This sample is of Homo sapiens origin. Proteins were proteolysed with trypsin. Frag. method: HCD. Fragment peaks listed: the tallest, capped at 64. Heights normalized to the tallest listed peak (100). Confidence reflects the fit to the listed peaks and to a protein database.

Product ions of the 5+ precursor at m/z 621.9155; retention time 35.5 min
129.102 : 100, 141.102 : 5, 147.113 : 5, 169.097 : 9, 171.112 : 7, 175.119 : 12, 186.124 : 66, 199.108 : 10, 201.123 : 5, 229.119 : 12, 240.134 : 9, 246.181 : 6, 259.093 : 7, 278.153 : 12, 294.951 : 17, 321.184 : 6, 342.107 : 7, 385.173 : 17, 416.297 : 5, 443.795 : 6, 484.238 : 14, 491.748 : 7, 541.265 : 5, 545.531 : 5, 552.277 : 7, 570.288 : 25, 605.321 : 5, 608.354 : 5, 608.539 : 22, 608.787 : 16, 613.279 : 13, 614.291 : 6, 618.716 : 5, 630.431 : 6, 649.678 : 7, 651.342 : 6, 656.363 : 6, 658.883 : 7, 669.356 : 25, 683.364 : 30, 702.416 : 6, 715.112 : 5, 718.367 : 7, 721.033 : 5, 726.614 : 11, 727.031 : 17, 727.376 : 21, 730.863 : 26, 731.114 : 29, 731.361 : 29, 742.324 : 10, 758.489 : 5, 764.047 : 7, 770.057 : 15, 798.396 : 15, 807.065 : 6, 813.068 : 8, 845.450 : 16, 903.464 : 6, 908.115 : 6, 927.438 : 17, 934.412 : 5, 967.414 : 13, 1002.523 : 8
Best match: GKPTGEVEEMTEKPEM(ox)TAEEKQTLLKR [high, 95%]
Modifications: oxidation on M16 | Chemical formula: C130H221N35O48S2 | Calculated mass: 3104.5370 Da | Source protein: Cilia- and flagella-associated protein 36 (CFAP36, Q96G28) | Position in protein: 302-328 | Measured neutral mass: 3104.541 Da
Labelled peaks: 175.12 (y1 +R), 416.30 (y3 +LK), 630.43 (y5 +TL), 758.49 (y6 +Q), 443.80 (y7^2 +K), 608.35 (y10^2 +AEE), 658.88 (y11^2 +T), 845.45 (y14^2 +PEM(ox)), 649.68 (y16^3 +EK), 683.36 (y17^3 +T), 770.06 (y19^3 +EM), 813.07 (y20^3 +E), 908.12 (y23^3 +GEV), 186.12 (b2 +GK), 570.29 (b6), 669.36 (b7 +V), 798.40 (b8 +E), 927.44 (b9 +E), 169.10 (b2-17), 552.28 (b6-18), 651.34 (b7-18), 385.17 (internal-PTGE), 484.24 (internal-EKPE), 613.28 (internal-PTGEVE)